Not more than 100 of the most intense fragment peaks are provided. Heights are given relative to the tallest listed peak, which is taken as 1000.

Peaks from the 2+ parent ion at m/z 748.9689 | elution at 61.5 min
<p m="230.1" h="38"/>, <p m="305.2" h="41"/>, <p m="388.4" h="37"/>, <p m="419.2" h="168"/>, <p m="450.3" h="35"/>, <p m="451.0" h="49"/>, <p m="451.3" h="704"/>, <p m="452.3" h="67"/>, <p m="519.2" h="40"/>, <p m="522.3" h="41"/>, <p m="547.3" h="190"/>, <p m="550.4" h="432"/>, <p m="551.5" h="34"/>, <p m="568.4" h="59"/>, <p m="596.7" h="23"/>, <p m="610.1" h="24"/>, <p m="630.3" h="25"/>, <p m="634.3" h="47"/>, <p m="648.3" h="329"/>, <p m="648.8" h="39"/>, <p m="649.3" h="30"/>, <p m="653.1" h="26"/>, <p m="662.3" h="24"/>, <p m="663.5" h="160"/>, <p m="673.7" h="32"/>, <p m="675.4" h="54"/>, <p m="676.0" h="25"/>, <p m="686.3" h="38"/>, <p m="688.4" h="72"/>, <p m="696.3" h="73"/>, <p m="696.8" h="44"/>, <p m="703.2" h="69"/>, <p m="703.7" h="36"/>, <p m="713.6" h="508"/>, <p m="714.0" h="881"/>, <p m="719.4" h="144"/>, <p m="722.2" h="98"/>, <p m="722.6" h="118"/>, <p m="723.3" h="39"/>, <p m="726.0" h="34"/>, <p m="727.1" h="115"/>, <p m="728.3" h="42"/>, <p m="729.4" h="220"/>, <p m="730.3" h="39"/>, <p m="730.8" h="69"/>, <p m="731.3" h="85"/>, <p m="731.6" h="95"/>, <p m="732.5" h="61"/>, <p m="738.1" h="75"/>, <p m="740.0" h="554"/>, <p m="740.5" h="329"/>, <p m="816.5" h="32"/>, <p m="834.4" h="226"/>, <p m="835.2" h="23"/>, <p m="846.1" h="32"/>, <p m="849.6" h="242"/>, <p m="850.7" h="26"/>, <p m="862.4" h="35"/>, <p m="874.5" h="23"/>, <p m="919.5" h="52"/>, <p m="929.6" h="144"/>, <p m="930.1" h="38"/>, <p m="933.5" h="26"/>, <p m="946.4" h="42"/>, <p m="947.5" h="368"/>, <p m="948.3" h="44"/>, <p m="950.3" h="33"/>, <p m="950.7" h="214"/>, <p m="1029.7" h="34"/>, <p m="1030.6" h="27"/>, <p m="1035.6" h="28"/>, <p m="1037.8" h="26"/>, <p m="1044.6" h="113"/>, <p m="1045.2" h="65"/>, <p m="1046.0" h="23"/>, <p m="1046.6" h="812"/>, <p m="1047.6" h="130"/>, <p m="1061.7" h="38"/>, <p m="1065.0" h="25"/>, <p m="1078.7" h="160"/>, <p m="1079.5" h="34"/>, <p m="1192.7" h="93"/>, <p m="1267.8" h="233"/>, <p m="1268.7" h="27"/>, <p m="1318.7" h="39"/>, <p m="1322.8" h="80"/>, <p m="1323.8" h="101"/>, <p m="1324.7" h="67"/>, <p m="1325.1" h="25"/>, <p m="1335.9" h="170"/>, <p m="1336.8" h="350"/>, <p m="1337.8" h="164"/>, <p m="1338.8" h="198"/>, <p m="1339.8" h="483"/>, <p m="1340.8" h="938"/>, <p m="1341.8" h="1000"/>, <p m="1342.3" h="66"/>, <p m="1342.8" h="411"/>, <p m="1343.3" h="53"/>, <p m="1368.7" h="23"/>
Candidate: [+304.2071]-NQTVSLVK[+304.2071]
ID confidence: 99%
Monoisotopic mass: 1495.9219 Da | Measured neutral mass: 1495.923 Da
Matched peaks: [(419.2, "b1"), (451.3, "y1"), (452.3, "y1 isotope"), (519.2, "a2"), (547.3, "b2"), (550.4, "y2"), (551.5, "y2 isotope"), (630.3, "b3-18"), (648.3, "b3"), (663.5, "y3"), (719.4, "a4"), (729.4, "b4-18"), (740.0, "precursor-18^2+"), (816.5, "b5-18"), (834.4, "b5"), (849.6, "y5"), (850.7, "y5 isotope"), (929.6, "b6-18"), (947.5, "b6"), (950.7, "y6"), (1046.6, "b7"), (1047.6, "b7 isotope"), (1061.7, "y7-17"), (1078.7, "y7"), (1079.5, "y7 isotope")]

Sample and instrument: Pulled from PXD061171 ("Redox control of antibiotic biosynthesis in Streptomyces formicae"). The sample derives from Streptomyces formicae. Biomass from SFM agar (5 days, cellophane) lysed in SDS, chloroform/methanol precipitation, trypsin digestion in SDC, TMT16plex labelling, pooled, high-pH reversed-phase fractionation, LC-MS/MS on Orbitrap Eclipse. The proteins were cleaved with trypsin. MS instrument: Orbitrap Eclipse | fragmentation: CID. Fragment m/z values are accurate only to about 0.5.